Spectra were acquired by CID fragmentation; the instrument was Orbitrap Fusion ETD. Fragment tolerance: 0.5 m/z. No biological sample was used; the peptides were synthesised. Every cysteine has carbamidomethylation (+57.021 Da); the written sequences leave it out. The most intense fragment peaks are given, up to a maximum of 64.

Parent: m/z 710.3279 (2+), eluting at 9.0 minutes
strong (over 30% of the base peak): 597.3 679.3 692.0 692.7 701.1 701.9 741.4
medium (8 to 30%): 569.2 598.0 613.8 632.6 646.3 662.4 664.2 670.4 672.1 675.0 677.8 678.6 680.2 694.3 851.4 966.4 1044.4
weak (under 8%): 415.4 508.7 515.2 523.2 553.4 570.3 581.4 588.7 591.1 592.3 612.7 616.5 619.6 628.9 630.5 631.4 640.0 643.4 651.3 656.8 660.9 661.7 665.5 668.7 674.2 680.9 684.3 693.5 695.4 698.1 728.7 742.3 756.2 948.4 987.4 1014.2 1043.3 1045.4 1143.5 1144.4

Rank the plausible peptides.
PEARDGDSSVSSGR, probability 99%

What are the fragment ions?
569.2 = b5; 592.3 = y6; 597.3 = y12^2+; 679.3 = y7; 680.2 = y7 M+1; 701.1 = precursor-18^2+; 741.4 = b7; 742.3 = b7 M+1; 851.4 = y9; 948.4 = y10-18; 966.4 = y10

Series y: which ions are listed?
y6, y7, y9, y10 and y12.

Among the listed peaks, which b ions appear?
b5 and b7.

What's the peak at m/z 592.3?
m/z 592.3 represents y6, namely the last 6 residues (SVSSGR), charge 1+.